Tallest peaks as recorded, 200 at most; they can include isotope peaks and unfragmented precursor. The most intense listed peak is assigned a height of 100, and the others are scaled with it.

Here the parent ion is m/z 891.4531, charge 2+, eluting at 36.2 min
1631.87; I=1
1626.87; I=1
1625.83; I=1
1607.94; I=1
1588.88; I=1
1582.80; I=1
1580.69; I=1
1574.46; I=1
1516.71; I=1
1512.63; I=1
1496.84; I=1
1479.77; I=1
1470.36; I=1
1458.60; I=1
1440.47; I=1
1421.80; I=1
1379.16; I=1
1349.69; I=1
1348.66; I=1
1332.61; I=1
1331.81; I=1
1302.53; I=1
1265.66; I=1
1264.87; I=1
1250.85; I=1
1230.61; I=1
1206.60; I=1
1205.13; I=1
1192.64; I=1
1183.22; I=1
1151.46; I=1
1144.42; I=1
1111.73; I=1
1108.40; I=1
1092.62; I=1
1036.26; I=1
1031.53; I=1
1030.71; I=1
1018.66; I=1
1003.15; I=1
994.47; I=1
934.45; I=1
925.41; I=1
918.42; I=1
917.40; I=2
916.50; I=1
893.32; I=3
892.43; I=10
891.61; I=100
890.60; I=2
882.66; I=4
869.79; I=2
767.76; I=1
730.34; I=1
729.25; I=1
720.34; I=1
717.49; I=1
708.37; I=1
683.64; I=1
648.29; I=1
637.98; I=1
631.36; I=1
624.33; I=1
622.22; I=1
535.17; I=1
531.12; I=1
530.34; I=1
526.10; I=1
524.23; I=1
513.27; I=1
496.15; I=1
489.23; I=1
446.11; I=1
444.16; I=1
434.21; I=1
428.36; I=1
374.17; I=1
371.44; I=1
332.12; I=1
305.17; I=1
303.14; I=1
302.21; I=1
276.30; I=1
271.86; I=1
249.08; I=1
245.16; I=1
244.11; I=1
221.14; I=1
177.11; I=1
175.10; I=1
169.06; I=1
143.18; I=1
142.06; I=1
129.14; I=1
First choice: FTGQTSLLGMSEARQR
How sure: 99%
Chemical formula: C74H124N24O25S
Error: +1.5 ppm
Explained intensity: 11%
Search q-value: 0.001
Identified fragments: y1 = 175.10, a2 = 221.14, b2 = 249.08, y2 = 303.14, b4 = 434.21, y4-NH3 = 513.27, y9++ = 524.23, y4 = 530.34, b5 = 535.17, b6 = 622.22, y11++ = 624.33, prec-H2O++ = 882.66, y8-NH3 = 917.40, y8-NH3 isotope = 918.42, y8 = 934.45, y11-NH3 = 1230.61, y12-NH3 = 1331.81, y12 = 1348.66, y13-H2O = 1458.60, b14 = 1479.77, y14-NH3 = 1516.71, b15 = 1607.94

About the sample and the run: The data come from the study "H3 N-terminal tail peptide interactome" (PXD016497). Organism: Xenopus laevis. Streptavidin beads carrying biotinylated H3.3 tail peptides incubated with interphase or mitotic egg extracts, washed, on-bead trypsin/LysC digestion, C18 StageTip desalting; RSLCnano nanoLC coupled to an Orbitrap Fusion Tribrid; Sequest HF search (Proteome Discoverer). The sample was digested using trypsin. Fragmentation mode: HCD. MS2 resolution: low (0.5 m/z tolerance).